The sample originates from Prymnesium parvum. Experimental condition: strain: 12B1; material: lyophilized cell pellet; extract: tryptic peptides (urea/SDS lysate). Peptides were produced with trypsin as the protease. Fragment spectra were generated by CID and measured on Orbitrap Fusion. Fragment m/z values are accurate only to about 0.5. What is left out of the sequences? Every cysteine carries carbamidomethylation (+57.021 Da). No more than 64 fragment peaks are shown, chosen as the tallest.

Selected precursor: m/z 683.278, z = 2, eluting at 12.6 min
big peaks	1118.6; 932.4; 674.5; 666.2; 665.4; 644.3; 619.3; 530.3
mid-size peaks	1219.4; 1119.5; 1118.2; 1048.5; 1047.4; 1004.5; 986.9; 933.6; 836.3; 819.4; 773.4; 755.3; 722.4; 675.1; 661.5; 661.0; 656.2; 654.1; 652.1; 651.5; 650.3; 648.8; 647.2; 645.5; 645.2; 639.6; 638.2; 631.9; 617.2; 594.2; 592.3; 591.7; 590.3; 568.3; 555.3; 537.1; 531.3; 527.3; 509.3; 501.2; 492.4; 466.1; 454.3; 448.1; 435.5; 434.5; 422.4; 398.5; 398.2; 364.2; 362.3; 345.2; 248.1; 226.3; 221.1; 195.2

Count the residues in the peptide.
12 amino acid residues.

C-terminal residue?
Lysine (K)

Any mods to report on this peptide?
Negative.

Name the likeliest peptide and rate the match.
SCADCQNPANTK
Conf.: 0.99

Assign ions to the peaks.
362.3 = y3, 530.3 = y5, 644.3 = y6, 932.4 = y8, 1047.4 = y9, 1118.6 = y10, 594.2 = b5, 722.4 = b6, 836.3 = b7, 1004.5 = b9, 1219.4 = b11, 345.2 = y3-NH3, 819.4 = b7-NH3, 248.1 = b2 or y2, 674.5 = p-H2O++, 531.3 = y5 M+1, 645.2 = y6 M+1, 1119.5 = y10 M+1

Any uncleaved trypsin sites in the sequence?
None were missed.

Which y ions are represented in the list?
y3, y5, y6, y8, y9 and y10.